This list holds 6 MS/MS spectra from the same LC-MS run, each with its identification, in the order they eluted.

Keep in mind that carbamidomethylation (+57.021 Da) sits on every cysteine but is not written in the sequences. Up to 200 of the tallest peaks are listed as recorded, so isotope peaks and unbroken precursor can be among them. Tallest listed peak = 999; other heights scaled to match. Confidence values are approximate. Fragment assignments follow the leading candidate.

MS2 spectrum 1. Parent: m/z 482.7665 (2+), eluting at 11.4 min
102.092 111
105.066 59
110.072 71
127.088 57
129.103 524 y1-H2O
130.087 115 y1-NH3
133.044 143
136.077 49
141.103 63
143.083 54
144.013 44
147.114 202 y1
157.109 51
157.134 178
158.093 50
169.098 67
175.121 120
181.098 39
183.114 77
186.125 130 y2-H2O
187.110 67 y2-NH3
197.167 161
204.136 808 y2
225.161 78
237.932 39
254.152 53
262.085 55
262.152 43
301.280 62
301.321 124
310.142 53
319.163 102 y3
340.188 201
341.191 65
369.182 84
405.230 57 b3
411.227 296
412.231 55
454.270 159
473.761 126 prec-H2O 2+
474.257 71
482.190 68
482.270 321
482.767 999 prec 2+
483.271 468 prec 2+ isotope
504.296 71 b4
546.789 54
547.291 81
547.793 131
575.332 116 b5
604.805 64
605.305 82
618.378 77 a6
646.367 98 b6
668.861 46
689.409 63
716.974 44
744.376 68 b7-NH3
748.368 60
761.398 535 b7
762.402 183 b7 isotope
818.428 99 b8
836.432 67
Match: RTFVAADGK
Estimated probability: 99%
Other contenders: none
Chemical formula: C42H69N13O13 | Error: +4.8 ppm | Cleavages seen: 6 of 8

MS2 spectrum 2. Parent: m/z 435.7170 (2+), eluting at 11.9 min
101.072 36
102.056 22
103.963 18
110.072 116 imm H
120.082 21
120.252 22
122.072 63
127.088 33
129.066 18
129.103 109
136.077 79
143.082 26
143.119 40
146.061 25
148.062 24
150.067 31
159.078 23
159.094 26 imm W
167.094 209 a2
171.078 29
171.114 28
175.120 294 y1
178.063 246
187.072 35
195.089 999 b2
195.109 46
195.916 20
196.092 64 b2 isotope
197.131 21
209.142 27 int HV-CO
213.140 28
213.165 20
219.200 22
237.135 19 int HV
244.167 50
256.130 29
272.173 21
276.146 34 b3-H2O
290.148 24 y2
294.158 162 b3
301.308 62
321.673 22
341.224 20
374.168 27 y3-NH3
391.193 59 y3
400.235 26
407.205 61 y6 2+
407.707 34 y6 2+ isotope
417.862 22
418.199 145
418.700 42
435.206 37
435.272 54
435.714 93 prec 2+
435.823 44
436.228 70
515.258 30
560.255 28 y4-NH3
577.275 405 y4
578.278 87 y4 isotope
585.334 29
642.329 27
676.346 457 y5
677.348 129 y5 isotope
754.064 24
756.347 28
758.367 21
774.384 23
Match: GHVWTDR
Estimated probability: 99%
Other contenders: none
Chemical formula: C38H55N13O11 | Error: +5.8 ppm | Cleavages seen: 6 of 6

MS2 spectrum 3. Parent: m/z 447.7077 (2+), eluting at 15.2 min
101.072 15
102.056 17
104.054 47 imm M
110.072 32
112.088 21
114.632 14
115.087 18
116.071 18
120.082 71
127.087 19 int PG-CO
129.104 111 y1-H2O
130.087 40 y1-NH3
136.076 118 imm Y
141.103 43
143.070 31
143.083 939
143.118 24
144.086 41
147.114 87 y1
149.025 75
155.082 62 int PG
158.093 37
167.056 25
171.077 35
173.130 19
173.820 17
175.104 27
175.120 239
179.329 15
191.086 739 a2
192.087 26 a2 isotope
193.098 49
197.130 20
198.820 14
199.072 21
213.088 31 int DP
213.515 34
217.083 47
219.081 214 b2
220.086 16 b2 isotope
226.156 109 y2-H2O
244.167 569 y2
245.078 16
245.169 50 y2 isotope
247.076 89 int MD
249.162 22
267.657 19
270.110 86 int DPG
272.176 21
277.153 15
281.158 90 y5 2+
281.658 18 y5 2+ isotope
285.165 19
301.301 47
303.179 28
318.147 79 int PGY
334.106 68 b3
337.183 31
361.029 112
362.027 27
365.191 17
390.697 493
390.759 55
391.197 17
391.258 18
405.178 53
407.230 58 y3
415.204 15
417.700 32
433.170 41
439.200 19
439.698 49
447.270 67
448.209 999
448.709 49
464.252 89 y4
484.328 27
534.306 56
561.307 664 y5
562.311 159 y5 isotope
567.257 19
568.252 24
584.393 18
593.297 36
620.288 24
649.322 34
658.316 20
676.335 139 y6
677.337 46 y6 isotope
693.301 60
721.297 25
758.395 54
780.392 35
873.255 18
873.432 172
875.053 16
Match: SMDPGYPK
Estimated probability: 99%
Other contenders: none
Chemical formula: C39H59N9O13S | Error: +6.2 ppm | Cleavages seen: 6 of 7

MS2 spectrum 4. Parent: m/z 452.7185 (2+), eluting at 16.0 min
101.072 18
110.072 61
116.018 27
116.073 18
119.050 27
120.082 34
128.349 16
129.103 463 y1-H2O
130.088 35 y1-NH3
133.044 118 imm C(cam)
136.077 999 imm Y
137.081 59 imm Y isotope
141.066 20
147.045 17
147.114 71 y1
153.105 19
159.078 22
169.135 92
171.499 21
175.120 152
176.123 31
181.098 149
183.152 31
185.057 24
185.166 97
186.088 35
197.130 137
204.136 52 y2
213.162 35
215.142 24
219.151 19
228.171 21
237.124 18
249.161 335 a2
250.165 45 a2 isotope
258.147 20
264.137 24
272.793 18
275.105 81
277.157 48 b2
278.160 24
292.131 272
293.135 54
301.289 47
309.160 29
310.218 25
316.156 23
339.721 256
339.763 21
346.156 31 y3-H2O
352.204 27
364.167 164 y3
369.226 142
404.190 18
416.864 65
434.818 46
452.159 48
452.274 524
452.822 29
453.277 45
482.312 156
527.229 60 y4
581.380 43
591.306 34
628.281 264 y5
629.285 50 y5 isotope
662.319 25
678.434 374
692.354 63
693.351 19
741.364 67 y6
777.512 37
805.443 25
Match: YLTYCGK
Estimated probability: 99%
Other contenders: none
Chemical formula: C41H61N9O12S | Error: +7.1 ppm | Cleavages seen: 6 of 6
Further peaks fit a co-eluting peptide: KVPVIPPR (2+, m/z 453.30): 175.12: y1; 228.17: b2; 369.23: y3; 482.31: y4; 581.38: y5; 678.43: y6

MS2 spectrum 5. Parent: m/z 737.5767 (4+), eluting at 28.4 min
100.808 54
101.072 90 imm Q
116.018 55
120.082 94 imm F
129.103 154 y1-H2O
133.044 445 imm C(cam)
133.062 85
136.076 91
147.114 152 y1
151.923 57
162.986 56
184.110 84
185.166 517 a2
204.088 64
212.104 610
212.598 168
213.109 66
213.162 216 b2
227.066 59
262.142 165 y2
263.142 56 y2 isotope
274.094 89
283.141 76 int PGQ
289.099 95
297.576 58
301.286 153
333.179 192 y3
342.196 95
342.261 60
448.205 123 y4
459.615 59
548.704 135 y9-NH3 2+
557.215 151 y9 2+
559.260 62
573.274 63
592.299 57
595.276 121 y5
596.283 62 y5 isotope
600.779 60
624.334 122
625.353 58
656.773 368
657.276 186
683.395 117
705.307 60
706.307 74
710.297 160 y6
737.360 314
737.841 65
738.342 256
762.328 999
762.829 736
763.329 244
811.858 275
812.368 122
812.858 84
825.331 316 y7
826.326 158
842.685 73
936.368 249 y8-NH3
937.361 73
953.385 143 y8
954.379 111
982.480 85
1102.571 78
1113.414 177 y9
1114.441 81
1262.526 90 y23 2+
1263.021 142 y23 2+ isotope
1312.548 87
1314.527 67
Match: LVPNPGQEDADRDGVGDVCQDDFDADK
Estimated probability: 90%
Other contenders: none
Chemical formula: C120H183N35O50S | Error: +6.9 ppm | Cleavages seen: 11 of 26

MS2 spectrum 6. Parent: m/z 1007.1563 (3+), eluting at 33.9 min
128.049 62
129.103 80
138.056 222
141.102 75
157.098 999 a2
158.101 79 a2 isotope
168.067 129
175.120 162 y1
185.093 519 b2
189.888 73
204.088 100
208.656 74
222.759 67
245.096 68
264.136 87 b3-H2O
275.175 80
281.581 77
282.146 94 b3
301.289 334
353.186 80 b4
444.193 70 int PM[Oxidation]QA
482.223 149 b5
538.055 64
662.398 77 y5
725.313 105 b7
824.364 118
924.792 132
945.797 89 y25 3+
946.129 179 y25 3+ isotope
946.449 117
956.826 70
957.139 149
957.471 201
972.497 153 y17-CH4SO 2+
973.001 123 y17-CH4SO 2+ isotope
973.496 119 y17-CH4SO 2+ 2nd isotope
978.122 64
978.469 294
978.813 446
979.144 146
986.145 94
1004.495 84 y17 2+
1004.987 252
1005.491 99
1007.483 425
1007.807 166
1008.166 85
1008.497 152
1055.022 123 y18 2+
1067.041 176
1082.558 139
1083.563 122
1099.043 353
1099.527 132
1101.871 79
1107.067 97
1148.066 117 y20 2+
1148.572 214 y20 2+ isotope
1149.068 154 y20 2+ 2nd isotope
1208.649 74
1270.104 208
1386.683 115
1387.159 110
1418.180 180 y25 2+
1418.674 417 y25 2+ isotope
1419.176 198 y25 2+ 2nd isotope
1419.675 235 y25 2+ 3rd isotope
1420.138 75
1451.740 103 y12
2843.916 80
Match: SPPAENEVSTPM[Oxidation]QALTTNKDDDNILFR
Estimated probability: 90%
Other contenders: none
Chemical formula: C127H203N35O48S | Error: +7.6 ppm | Cleavages seen: 10 of 26

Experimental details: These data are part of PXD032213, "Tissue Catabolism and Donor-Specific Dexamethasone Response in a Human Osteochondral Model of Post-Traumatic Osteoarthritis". Source species: Homo sapiens. Sample conditions: material: explant culture medium; clinical group: normal (Collins grade 0-1); treatment: mechanical injury + TNF-alpha/IL-6/sIL-6R; dose: 60% strain impact; 25 ng/mL TNF-alpha + 50 ng/mL IL-6 + 250 ng/mL sIL-6R; time: pooled medium days 3-21; medium: low-glucose phenol red-free DMEM. Protein cleavage by trypsin. The spectra come from Q Exactive HF-X, and fragmentation was by HCD.